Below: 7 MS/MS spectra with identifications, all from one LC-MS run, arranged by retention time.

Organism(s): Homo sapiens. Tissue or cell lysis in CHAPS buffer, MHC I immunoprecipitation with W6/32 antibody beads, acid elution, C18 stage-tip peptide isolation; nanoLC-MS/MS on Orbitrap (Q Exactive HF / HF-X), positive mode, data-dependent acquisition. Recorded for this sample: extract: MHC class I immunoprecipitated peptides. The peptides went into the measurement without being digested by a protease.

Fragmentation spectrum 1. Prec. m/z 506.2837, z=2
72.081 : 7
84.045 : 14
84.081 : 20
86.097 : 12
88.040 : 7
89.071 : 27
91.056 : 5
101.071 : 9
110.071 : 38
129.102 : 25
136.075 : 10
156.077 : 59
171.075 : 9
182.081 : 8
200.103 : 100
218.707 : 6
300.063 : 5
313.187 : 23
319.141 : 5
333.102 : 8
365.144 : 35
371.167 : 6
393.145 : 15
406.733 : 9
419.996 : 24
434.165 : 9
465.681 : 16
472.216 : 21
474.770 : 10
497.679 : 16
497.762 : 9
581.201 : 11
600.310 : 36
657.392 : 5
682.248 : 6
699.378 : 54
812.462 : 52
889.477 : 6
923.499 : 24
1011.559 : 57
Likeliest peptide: AQIVKTSQH (0.99)
Error: +1.9 ppm; Bonds covered: 6 of 8
Identified fragments:
* 200.103 = b2+
* 156.077 = y1+
* 1011.559 = precursor+
* 699.378 = y6+
* 812.462 = y7+
* 110.071 = H immonium
* 600.310 = y5+
* 923.499 = y8-NH3+
* 313.187 = b3+
* 472.216 = y4+
* 84.081 = K-NH3 immonium
* 84.045 = Q-NH3 immonium
* 86.097 = L/I immonium
* 406.733 = y7++
* 101.071 = Q immonium
* 72.081 = V immonium
* 371.167 = y3+

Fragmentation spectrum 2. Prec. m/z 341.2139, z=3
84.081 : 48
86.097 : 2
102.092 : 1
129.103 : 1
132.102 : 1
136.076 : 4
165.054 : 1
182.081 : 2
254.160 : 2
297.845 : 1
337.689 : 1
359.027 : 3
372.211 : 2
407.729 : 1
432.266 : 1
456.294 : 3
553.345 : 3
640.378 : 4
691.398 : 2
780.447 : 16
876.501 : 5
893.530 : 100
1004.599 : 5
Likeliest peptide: KPRSPPRAL (0.99)
Error: +0.6 ppm; Bonds covered: 5 of 8
Identified fragments:
* 893.530 = y8+
* 84.081 = K-NH3 immonium
* 876.501 = y8-NH3+
* 640.378 = y6+
* 456.294 = y4+
* 553.345 = y5+
* 254.160 = internal-PR
* 691.398 = internal-PRSPPR
* 86.097 = L/I immonium
* 132.102 = y1+

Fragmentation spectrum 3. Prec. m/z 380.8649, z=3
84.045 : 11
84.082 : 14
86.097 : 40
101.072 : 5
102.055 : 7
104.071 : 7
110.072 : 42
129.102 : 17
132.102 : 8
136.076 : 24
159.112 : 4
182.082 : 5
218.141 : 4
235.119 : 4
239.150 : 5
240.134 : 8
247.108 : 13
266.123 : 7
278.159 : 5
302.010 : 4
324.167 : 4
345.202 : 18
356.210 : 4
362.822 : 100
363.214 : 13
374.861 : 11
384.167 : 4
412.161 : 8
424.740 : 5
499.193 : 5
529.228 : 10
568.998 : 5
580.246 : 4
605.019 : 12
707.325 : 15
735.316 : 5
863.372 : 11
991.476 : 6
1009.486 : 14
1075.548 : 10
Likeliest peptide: EYHSVHQKL (0.90)
Error: +0.4 ppm; Bonds covered: 3 of 8
Identified fragments:
* 110.072 = H immonium
* 86.097 = L/I immonium
* 136.076 = Y immonium
* 84.082 = K-NH3 immonium
* 1009.486 = b8+
* 374.861 = precursor-H2O+++
* 863.372 = b7-H2O+
* 84.045 = E-H2O immonium
* 132.102 = y1+
* 412.161 = b3-H2O+
* 102.055 = a1+
* 991.476 = b8-H2O+
* 424.740 = y7++
* 499.193 = b4-H2O+
* 101.072 = Q immonium
* 735.316 = b6-H2O+
* 324.167 = internal-HSV
* 356.210 = y6++

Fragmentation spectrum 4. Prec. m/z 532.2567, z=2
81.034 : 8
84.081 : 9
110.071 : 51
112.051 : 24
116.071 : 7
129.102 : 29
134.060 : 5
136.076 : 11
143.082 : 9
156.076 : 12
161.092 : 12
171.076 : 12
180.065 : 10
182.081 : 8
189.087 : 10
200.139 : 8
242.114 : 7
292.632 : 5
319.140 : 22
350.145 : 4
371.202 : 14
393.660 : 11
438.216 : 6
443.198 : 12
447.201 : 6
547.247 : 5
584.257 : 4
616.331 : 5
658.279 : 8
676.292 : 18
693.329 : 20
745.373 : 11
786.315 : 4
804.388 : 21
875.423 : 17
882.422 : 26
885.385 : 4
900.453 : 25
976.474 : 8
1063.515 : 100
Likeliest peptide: STAKEVEHY (0.99)
Error: +0.6 ppm; Bonds covered: 8 of 8
Identified fragments:
* 110.071 = H immonium
* 882.422 = b8+
* 319.140 = y2+
* 804.388 = y6+
* 676.292 = y5+
* 875.423 = y7+
* 171.076 = b2-H2O+
* 161.092 = a2+
* 136.076 = Y immonium
* 745.373 = b7+
* 189.087 = b2+
* 84.081 = K-NH3 immonium
* 658.279 = y5-H2O+
* 976.474 = y8+
* 200.139 = internal-AK
* 182.081 = y1+
* 242.114 = b3-H2O+
* 438.216 = y7++
* 547.247 = y4+
* 616.331 = b6+

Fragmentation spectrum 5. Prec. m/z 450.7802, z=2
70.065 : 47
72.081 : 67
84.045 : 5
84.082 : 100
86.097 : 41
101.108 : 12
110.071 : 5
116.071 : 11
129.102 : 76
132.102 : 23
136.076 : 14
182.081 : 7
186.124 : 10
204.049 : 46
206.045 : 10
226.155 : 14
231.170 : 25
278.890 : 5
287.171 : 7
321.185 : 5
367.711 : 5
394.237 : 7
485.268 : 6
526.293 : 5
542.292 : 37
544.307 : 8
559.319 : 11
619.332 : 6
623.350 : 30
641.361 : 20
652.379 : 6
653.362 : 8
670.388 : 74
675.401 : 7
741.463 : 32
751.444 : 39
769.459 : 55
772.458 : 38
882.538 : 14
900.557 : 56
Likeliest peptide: KPSATGKVI (0.90); KPKTTNVL (0.10)
Error: +2.0 ppm; Bonds covered: 6 of 8
Identified fragments, assuming the first:
* 84.082 = K-NH3 immonium
* 670.388 = b7+
* 72.081 = V immonium
* 900.557 = precursor+
* 769.459 = b8+
* 70.065 = P immonium
* 86.097 = L/I immonium
* 751.444 = b8-H2O+
* 772.458 = y8+
* 542.292 = b6+
* 741.463 = a8+
* 231.170 = y2+
* 132.102 = y1+
* 226.155 = b2+
* 101.108 = a1+
* 186.124 = internal-GK
* 653.362 = b7-NH3+
* 675.401 = y7+
* 287.171 = internal-TGK
* 652.379 = b7-H2O+
* 485.268 = b5+

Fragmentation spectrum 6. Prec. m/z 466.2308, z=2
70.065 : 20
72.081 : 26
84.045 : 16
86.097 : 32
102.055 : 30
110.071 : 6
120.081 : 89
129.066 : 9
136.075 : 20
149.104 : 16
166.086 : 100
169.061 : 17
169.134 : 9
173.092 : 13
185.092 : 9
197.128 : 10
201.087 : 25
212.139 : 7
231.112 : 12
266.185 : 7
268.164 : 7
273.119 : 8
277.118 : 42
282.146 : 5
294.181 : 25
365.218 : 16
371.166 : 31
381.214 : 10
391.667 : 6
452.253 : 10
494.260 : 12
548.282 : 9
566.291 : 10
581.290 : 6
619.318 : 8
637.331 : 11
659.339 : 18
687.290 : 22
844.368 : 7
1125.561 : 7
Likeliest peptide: GQSPPVAEF (0.98)
Error: +2.5 ppm; Bonds covered: 4 of 8
Identified fragments:
* 166.086 = y1+
* 120.081 = F immonium
* 277.118 = y2-H2O+
* 102.055 = E immonium
* 72.081 = V immonium
* 201.087 = internal-AE
* 294.181 = internal-PPV
* 70.065 = P immonium
* 659.339 = y6+
* 169.061 = b2-NH3+
* 365.218 = internal-PPVA
* 84.045 = E-H2O immonium
* 173.092 = internal-AE-CO
* 494.260 = internal-PPVAE
* 637.331 = b7+
* 381.214 = internal-SPPV
* 197.128 = internal-PV
* 566.291 = b6+
* 169.134 = internal-PV-CO
* 185.092 = internal-SP
* 548.282 = b6-H2O+
* 619.318 = b7-H2O+
* 273.119 = b3+
* 268.164 = internal-PVA
* 282.146 = internal-SPP

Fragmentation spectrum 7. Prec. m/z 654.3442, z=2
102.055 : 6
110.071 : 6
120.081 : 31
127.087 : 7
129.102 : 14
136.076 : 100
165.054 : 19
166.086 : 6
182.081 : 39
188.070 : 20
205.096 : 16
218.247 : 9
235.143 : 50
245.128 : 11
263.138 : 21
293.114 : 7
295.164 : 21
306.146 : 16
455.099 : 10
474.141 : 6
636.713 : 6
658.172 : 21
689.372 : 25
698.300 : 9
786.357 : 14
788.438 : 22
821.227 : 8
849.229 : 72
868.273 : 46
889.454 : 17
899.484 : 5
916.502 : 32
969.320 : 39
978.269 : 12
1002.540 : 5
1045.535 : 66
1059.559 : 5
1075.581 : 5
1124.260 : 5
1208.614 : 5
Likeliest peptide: VYEQVNRITW (0.99)
Error: +5.2 ppm; Bonds covered: 8 of 9
Identified fragments:
* 136.076 = Y immonium
* 1045.535 = y8+
* 235.143 = a2+
* 916.502 = y7+
* 689.372 = y5+
* 788.438 = y6+
* 263.138 = b2+
* 889.454 = b7+
* 306.146 = y2+
* 205.096 = y1+
* 245.128 = b2-H2O+
* 293.114 = internal-YE
* 102.055 = E immonium
* 1208.614 = y9+
* 1002.540 = b8+
* 899.484 = y7-NH3+